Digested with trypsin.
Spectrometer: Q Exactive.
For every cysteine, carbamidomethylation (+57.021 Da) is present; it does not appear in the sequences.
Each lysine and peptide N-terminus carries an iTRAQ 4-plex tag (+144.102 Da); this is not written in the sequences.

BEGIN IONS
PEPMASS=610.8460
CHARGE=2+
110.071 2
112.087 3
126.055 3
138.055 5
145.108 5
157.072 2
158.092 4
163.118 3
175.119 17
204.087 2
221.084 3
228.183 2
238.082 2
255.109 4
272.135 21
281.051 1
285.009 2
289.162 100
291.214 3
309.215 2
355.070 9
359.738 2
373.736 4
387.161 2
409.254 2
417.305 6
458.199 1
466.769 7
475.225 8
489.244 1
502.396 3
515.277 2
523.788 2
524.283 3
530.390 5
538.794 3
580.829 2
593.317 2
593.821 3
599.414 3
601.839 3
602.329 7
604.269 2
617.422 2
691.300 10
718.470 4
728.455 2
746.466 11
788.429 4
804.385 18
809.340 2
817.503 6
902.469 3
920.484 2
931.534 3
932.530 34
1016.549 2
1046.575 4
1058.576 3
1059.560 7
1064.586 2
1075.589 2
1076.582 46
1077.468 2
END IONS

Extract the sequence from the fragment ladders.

Given a precursor m/z of 610.8460 and a charge of 2+, the neutral mass equals 1219.677 Da.

y ladder (C-terminus first), start = water + proton (19.018):
y1 175.119: +156.101 = R
y2 289.162: +114.043 = N
y 475.225: +186.063 = a gap that may be W, or A + D, or E + G (this step gives no order)
y 604.269: +129.044 = E
y 691.300: +87.031 = S
y 804.385: +113.085 = L/I
Remainder from the last y ion to MH+: 416.30 = K(+144.10) with the terminal +144.10

b series | from N-terminus | start H+ (1.007):
b1 417.305: +416.298 = K(+144.10) with the terminal +144.10
b2 530.390: +113.085 = L/I
b3 617.422: +87.032 = S
b4 746.466: +129.044 = E
b5 817.503: +71.037 = A
b6 932.530: +115.027 = D
b7 1046.575: +114.045 = N
From the final b ion to the full peptide (MH+, water subtracted): 156.10 = R

With a calculated mass of 1219.676 Da, KLSEADNR is the matched peptide. Caveat: nothing in these steps tells L from I.

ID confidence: 99%
Peak annotations:
- imm. R-17, 112.09
- tag ion, 145.11
- y1-17, 158.09
- y1, 175.12
- y2-17, 272.14
- y2, 289.16
- b4^2, 373.74
- y3-17, 387.16
- b5^2, 409.25
- b1, 417.31
- y4-17, 458.20
- b6^2, 466.77
- y4, 475.23
- a2, 502.40
- b7-17^2, 515.28
- b7^2, 523.79
- b2, 530.39
- b3-18, 599.41
- precursor-18^2, 601.84
- precursor-17^2, 602.33
- y5, 604.27
- b3, 617.42
- y6, 691.30
- a4, 718.47
- b4-18, 728.46
- b4, 746.47
- y7, 804.39
- b5, 817.50
- b6, 932.53
- b7, 1046.58